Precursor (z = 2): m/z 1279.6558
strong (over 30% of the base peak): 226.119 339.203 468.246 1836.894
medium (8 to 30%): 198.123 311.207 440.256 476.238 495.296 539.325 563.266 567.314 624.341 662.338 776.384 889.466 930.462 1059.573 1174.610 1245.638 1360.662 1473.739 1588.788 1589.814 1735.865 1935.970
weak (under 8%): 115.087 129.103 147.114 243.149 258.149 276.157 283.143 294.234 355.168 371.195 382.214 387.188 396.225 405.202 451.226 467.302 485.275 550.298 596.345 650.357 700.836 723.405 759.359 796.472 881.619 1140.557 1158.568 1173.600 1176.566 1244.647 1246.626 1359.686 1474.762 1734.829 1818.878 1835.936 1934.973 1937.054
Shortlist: {"GVPQIEVTFDLDANGILNVSAEEK": "99%"}
Chemical formula: C112H180N28O40; Monoisotopic mass: 2557.2912 Da; Share of listed intensity explained: 50%; Bond coverage: 17 of 23; Precursor neutral mass: 2557.297 Da
Annotation:
129.103	a2
147.114	y1
258.149	y2-H2O
276.157	y2
339.203	int. PQI
371.195	int. QIE
382.214	b4
387.188	y3-H2O
405.202	y3
467.302	a5
468.246	int. PQIE
476.238	y4
495.296	b5
563.266	y5
567.314	int. PQIEV
596.345	a6
624.341	b6
662.338	y6
723.405	b7
759.359	y7-NH3
776.384	y7
889.466	y8
1059.573	y10
1173.600	y11
1244.647	y12
1359.686	y13
1734.829	y16
1818.878	y17-NH3
1835.936	y17
1934.973	y18
1935.970	y18+i

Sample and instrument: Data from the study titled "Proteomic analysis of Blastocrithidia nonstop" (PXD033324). Proteomic analysis of the trypanosomatid Blastocrithidia nonstop (strain p57), which uses an unusual genetic code, was carried out to confirm that in-frame stop codons are translated. there are no comparison groups. Conditions of this sample: organism: Blastocrithidia nonstop; strain: p57; material: cells; extract: tryptic peptides (FASP). Proteins were digested with trypsin. MS instrument: LTQ Orbitrap Elite | fragmentation: HCD.